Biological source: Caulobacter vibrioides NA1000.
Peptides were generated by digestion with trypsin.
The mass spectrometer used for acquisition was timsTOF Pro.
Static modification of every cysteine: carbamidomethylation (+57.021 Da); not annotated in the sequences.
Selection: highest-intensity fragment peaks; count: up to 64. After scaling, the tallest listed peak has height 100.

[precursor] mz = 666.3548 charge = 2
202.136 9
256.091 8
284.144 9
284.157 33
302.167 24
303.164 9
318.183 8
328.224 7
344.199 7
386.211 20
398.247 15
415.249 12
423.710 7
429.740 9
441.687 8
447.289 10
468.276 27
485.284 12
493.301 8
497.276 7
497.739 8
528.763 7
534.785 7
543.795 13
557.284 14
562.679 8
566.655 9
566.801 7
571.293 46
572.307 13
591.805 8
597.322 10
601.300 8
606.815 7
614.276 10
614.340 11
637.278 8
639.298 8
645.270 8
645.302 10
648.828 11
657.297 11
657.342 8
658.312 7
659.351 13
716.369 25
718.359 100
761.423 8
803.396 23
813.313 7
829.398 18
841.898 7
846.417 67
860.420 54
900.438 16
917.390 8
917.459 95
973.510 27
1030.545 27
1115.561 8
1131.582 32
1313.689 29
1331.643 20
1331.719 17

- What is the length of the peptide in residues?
  12 residues in total.

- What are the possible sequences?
  SLTLAQFNANPR, very high

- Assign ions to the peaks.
  y6 718.359
y8 917.459
y7 846.417
y5 571.293
b3-H2O 284.157
y10 1131.582
b5-H2O 468.276
y9 1030.545
b3 302.167
y3 386.211
y7-NH3 829.398
y8-NH3 900.438
y10-H2O^2 557.284
b4 415.249
b6 614.340
b6-NH3 597.322
b7 761.423
precursor-H2O^2 657.342
y7^2 423.710

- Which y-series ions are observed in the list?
  y3, y5, y6, y7, y8, y9 and y10.

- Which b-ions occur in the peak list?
  b3, b4, b6 and b7.

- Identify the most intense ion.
  At m/z 718.359: y6, corresponding to the last 6 residues (FNANPR), charge 1+.

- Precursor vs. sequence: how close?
  The expected m/z is 666.3570, making the error -3.2 ppm.